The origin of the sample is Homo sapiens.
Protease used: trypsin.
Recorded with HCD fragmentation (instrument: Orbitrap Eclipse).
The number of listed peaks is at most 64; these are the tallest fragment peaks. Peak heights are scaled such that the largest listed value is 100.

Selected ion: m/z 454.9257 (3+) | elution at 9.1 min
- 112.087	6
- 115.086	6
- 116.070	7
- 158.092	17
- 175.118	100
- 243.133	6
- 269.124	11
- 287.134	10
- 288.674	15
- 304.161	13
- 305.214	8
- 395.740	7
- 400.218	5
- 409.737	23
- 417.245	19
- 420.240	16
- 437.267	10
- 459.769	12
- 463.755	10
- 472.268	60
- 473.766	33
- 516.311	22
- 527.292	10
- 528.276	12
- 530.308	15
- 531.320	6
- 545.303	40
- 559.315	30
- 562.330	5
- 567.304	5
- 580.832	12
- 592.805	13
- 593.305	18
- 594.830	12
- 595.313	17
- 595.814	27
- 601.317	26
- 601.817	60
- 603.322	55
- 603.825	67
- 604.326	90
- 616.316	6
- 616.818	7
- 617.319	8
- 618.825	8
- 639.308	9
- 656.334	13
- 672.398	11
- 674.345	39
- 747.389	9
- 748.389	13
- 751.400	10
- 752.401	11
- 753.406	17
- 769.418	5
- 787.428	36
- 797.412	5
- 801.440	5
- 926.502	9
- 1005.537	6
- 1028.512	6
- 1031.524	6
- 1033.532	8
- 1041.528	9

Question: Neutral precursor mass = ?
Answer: Subtract 1.00728 from the m/z and multiply the result by 3: 1361.755 Da.

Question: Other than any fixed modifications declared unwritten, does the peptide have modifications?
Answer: Yes, report a TMTpro tag on the N-terminus.

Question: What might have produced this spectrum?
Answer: (tmtpro)-DRLEQLER
Estimated confidence: 0.99

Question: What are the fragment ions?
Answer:
| m/z | ion |
|---|---|
| 175.118 | y1 |
| 304.161 | y2 |
| 417.245 | y3 |
| 545.303 | y4 |
| 674.345 | y5 |
| 787.428 | y6 |
| 472.268 | y7^2 |
| 420.240 | b1 |
| 288.674 | b2^2 |
| 409.737 | b4^2 |
| 473.766 | b5^2 |
| 530.308 | b6^2 |
| 594.830 | b7^2 |
| 158.092 | y1-NH3 |
| 287.134 | y2-NH3 |
| 400.218 | y3-NH3 |
| 527.292 | y4-H2O |
| 528.276 | y4-NH3 |
| 656.334 | y5-H2O |
| 769.418 | y6-H2O |
| 926.502 | y7-NH3 |
| 463.755 | y7-NH3^2 |
| 559.315 | b2-NH3 |
| 672.398 | b3-NH3 |
| 801.440 | b4-NH3 |
| 243.133 | LE internal |
| 112.087 | imm. R-NH3 |
| 305.214 | intact tag |

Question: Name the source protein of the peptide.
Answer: Cyclin-dependent kinase 11A (CDK11A, Q9UQ88), residues 154 to 161; number of other genes with the same peptide: 1.